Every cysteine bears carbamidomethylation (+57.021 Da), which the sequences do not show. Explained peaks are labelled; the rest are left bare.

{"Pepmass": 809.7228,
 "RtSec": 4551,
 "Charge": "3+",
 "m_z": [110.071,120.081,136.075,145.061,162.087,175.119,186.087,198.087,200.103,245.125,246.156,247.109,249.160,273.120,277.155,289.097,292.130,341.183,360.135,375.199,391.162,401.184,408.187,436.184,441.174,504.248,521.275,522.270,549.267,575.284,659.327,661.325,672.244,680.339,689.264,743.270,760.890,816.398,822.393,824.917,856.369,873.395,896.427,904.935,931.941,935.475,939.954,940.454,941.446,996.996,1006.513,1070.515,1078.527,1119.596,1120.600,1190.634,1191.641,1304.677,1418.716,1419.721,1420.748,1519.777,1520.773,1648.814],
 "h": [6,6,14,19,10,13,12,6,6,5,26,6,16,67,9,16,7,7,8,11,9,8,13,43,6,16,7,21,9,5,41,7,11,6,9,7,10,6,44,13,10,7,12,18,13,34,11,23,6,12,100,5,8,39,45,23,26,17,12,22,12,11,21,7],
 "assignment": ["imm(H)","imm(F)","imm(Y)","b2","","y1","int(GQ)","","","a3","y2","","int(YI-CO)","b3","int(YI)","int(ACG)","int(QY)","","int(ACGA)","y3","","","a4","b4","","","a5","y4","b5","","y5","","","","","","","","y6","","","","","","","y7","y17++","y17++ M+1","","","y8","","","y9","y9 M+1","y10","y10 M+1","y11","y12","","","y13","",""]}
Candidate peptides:
#1 SGQYIACGATNNAIALYHFEAR	almost certain, 99%
Modifications: only the fixed ones | Formula: C106H159N31O33S | Precursor mass error: +1.2 ppm | Cleavages seen: 17 of 21 | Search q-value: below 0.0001 | Protein match: Pre-mRNA-processing factor 19 (TGME49_320210, A0A125YIX7) | Location: 446-467 | Species: Toxoplasma gondii

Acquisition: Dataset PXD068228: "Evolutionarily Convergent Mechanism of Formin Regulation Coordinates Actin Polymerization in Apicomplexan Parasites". The sample was sourced from Toxoplasma gondii ME49. Recorded for this sample: strain: ME49; extract: in-gel tryptic digest. Enzymatic digestion was performed using trypsin. Instrument for these spectra: Orbitrap Eclipse.